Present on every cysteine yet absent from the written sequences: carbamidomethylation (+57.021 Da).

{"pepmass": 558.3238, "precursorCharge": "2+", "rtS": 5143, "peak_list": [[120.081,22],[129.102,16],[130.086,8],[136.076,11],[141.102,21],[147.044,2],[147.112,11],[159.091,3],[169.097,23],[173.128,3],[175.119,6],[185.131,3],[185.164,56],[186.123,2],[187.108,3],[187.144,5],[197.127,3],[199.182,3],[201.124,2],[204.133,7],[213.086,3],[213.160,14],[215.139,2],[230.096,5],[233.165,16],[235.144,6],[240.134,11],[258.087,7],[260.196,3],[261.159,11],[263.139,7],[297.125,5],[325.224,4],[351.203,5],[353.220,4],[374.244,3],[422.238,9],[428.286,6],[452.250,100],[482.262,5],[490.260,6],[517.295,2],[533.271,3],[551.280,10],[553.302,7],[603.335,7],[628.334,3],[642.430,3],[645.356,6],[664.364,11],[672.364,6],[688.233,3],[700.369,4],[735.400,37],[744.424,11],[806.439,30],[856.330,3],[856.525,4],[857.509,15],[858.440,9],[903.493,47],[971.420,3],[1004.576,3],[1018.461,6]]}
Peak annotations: {"y1": 147.112, "y2": 204.133, "y3": 351.203, "y4": 422.238, "y5": 551.280, "y6": 664.364, "y7": 735.400, "y8": 806.439, "y9": 903.493, "y9 2+": 452.250, "b2": 213.160, "y1-H2O": 129.102, "y1-NH3": 130.086, "y2-H2O": 186.123, "y2-NH3": 187.108, "y5-H2O": 533.271, "a2": 185.164, "internal-PA-CO": 141.102, "internal-PA": 169.097, "internal-PAA": 240.134, "internal-IPAA": 353.220, "internal-PAALE": 482.262, "imm F": 120.081}
Suggested sequence: VIPAALEAFGK, 0.99
PTMs: none
Chemical formula: C53H86N12O14
Calculated mass: 1114.6386 Da
Precursor error: -5.0 ppm
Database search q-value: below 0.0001
Neutral mass: 1114.633 Da
Stretches of unproven order: V1-I2

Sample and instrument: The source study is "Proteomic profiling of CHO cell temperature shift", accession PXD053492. Species: Cricetulus griseus. The sample: strain: CHO-K1 (monoclonal antibody producing); material: cells; medium: SFM-II; treatment: 37 °C (no shift). The peptides result from digestion with trypsin. Spectra were acquired by HCD fragmentation; the instrument was Orbitrap Eclipse.